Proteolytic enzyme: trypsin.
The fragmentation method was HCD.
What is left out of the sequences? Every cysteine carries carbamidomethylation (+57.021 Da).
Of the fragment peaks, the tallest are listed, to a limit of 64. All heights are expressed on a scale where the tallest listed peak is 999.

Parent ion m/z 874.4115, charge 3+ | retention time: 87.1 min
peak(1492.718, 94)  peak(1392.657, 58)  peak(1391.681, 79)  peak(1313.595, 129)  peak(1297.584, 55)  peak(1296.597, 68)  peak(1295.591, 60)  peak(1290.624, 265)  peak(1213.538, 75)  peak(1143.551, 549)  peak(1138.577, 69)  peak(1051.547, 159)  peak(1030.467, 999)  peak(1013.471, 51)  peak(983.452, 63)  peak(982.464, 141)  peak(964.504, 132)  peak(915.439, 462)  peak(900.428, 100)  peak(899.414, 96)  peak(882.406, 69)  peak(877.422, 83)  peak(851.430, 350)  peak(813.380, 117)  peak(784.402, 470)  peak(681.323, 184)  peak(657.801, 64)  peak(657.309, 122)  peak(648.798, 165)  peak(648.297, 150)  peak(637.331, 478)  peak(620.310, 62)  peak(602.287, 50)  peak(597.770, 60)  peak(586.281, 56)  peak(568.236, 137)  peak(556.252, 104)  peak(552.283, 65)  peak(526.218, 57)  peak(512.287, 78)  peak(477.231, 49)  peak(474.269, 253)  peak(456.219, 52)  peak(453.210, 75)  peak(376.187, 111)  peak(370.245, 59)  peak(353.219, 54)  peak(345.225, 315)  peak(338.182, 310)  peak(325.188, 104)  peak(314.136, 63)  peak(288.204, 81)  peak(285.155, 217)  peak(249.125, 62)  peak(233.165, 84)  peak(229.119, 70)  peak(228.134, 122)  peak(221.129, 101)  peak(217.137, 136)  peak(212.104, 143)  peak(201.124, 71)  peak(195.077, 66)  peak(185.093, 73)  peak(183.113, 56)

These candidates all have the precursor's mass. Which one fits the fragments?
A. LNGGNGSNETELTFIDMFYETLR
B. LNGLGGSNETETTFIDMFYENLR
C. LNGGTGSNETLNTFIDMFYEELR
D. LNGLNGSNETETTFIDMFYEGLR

D, which is LNGLNGSNETETTFIDMFYEGLR.

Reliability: confident, 99%
Peak labels: 201.124 int ID-CO | 221.129 int TF-CO | 228.134 b2 | 229.119 int ID | 249.125 int TF | 285.155 b3 | 288.204 y2 | 345.225 y3 | 376.187 int FID | 474.269 y4 | 512.287 b5 | 552.283 b6-NH3 | 620.310 y5-NH3 | 637.331 y5 | 784.402 y6 | 882.406 b9-NH3 | 899.414 b9 | 915.439 y7 | 982.464 b10-H2O | 983.452 y16++ | 1030.467 y8 | 1143.551 y9 | 1213.538 b12-NH3 | 1290.624 y10 | 1313.595 b13-H2O | 1391.681 y11 | 1492.718 y12
Likely also present: MLPNLMELDLSNNSSLGLLDDYR/3 at m/z 875.10, with 338.182 y2 | 453.210 y3 | 568.236 y4 | 681.323 y5 | 851.430 y7 | 1051.547 y9 | 1138.577 y10